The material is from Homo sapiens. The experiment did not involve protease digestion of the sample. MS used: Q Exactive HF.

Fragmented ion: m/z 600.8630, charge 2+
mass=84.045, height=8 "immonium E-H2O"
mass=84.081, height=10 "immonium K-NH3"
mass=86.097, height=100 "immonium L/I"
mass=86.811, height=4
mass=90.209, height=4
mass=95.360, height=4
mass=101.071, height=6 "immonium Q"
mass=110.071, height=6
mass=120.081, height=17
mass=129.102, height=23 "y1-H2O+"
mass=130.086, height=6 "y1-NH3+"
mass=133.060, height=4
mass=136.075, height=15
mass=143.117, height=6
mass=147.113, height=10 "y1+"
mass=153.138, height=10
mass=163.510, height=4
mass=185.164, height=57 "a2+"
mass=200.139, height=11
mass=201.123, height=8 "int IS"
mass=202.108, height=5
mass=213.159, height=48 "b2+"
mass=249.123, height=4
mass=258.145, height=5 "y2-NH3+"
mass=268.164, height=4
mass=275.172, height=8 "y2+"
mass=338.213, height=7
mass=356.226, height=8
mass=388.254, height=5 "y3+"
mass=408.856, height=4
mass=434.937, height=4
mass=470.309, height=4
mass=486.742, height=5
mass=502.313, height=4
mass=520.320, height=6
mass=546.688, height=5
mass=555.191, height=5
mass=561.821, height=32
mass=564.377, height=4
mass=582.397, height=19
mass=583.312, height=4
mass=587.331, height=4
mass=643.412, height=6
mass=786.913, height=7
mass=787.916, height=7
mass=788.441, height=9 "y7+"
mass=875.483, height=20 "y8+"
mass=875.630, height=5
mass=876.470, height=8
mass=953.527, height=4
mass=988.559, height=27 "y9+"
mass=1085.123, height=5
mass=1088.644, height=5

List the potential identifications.
IVISSAELLQK
How sure: 99%

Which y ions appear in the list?
y1, y2, y3, y7, y8 and y9.